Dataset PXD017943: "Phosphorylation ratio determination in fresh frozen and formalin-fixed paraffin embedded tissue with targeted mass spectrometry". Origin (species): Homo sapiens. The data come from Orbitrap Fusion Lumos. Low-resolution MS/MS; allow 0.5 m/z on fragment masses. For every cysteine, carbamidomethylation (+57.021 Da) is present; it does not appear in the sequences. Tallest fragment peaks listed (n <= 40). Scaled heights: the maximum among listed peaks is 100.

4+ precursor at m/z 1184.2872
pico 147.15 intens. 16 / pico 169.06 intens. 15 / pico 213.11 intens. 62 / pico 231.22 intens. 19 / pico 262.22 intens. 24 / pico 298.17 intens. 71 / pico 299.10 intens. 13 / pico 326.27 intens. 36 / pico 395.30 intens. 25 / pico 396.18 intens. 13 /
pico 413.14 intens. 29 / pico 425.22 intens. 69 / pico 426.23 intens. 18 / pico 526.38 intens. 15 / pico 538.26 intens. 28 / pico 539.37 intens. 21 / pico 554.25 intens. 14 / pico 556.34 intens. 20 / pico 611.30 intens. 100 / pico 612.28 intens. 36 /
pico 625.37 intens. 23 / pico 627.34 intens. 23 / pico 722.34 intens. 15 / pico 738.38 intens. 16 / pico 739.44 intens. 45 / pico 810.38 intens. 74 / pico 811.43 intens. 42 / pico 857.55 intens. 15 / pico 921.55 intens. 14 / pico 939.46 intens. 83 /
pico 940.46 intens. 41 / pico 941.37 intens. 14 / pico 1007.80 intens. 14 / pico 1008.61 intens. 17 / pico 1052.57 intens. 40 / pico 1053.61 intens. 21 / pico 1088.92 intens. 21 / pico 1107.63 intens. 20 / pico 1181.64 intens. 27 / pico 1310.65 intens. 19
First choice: no confident match
Precursor neutral mass: 4733.120 Da